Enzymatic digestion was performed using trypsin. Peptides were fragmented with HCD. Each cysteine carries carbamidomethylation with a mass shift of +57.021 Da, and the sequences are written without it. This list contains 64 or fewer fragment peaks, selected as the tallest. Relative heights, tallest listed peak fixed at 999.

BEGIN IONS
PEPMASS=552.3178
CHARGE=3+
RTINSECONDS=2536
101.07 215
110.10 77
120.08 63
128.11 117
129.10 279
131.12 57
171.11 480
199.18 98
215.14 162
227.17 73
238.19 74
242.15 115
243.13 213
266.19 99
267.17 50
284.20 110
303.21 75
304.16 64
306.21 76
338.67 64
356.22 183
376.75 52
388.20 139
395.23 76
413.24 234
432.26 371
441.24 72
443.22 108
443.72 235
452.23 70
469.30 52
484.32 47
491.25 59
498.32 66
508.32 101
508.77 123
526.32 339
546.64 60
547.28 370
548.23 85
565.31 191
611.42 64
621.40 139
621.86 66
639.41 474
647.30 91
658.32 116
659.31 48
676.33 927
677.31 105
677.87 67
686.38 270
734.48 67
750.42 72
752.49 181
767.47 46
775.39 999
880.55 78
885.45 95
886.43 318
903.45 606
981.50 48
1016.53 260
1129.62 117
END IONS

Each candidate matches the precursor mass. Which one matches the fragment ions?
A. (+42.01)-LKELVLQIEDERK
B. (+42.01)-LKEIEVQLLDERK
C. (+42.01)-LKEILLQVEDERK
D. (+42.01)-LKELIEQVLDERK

C

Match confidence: 99%
Matched peaks:
y6	775.39
y5	676.33
y7	903.45
b5	639.41
y3	432.26
y4	547.28
b4	526.32
y7-NH3	886.43
y1-H2O	129.10
y11++	686.38
y8	1016.53
y7-NH3++	443.72
b3	413.24
imm(Q)	101.07
int(EI)	243.13
y9++	565.31
int(EIL)	356.22
b6	752.49
int(EI-CO)	215.14
y6++	388.20
b5-H2O	621.40
y8++	508.77
y9	1129.62
a1	128.11
y5-H2O	658.32
int(LQ)	242.15
b2	284.20
y7-H2O++	443.22
b4-H2O	508.32
b2-H2O	266.19
int(IL-CO)	199.18
y7-H2O	885.45
b7	880.55
b3-H2O	395.23
y2	303.21
int(IL)	227.17
y12++	750.42
y7++	452.23
y11-NH3++	677.87
b6-H2O	734.48
y10++	621.86
a5	611.42
y5++	338.67
prec-NH3+++	546.64
b6++	376.75
int(EILL)	469.30
b2-NH3	267.17